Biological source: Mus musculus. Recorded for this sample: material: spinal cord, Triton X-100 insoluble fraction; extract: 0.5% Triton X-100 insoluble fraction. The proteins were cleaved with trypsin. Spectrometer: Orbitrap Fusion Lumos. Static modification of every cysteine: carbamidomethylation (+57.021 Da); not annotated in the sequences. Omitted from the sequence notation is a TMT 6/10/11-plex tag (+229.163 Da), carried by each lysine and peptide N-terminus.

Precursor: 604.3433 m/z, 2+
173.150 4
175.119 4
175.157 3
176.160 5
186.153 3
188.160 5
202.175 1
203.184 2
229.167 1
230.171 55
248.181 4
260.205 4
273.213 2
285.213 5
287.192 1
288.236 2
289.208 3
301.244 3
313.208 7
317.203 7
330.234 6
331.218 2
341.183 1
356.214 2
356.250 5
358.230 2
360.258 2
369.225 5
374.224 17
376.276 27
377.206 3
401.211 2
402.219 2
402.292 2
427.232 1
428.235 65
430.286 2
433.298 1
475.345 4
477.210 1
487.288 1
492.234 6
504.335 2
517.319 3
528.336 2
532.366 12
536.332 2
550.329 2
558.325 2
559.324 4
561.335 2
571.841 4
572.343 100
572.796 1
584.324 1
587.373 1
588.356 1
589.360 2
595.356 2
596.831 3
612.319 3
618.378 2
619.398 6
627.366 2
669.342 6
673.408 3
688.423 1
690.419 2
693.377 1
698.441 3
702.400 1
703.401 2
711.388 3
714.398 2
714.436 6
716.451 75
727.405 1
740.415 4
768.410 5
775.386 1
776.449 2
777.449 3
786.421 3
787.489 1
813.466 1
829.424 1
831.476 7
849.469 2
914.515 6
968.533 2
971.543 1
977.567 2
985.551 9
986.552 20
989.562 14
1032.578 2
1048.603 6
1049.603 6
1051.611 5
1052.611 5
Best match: M[Oxidation]DPSGVK (very strong, 99%)
PTMs: oxidation on M1; Precursor mass error: +3.0 ppm; Share of listed intensity explained: 58%; Backbone bonds with an ion: 6 of 6; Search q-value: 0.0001; From protein: Spectrin alpha chain, non-erythrocytic 1 (Sptan1, P16546); Position in protein: 1-7; Residues whose order the peaks leave open: none
Peak assignments: 572.343 = precursor-CH4SO 2+, 716.451 = y5, 428.235 = b2-CH4SO, 230.171 = tag ion, 376.276 = y1, 532.366 = y3, 831.476 = y6, 492.234 = b2, 619.398 = y4, 669.342 = b5-CH4SO, 768.410 = b6-CH4SO, 475.345 = y2, 612.319 = b4-CH4SO, 698.441 = y5-H2O, 377.206 = b1, 341.183 = int. PSGV, 813.466 = y6-H2O